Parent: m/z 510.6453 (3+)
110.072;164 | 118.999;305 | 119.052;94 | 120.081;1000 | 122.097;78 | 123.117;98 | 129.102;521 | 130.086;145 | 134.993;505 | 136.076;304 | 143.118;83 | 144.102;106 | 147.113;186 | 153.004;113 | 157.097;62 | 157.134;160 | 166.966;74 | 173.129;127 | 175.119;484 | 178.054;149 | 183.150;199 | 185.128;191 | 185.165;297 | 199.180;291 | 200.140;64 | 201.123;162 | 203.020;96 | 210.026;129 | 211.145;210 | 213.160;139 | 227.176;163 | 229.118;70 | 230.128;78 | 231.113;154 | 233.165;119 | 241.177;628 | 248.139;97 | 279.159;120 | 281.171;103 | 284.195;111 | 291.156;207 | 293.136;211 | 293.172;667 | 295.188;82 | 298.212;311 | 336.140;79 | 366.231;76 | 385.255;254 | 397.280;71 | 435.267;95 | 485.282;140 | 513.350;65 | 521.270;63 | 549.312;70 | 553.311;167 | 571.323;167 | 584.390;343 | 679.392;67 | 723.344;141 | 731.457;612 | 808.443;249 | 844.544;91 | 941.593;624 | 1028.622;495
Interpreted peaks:
* 120.081 = Imm-F
* 175.119 = y1
* 248.139 = a2
* 366.231 = y6²⁺
* 385.255 = y3
* 485.282 = b4-NH3
* 513.350 = y4
* 571.323 = b5-H2O
* 584.390 = y5
* 731.457 = y6
* 844.544 = y7
* 941.593 = y8
* 1028.622 = y9
Ranking:
1. QFLLSPIFAKPLR, probability 99%
Modifications: none
Explained intensity: 33%
Cleavages seen: 8 of 12
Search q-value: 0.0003
Protein: SAGA complex/NuA4 acetyltransferase complex subunit TRA1 (TRA1, P38811)
Residues: 1331-1343

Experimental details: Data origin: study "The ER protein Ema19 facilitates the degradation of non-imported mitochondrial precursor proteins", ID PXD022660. Species listed for the study: Chlamydomonas reinhardtii and Saccharomyces cerevisiae. Experimental condition: material: cell lysate; medium: full medium with 2% glucose; extract: GFP-Trap co-immunoprecipitation, on-bead tryptic digest. The proteins were cleaved with trypsin. Instrument of acquisition: Q Exactive HF. Multiply charged fragments may be listed at their singly charged m/z, since the data were charge-deconvoluted.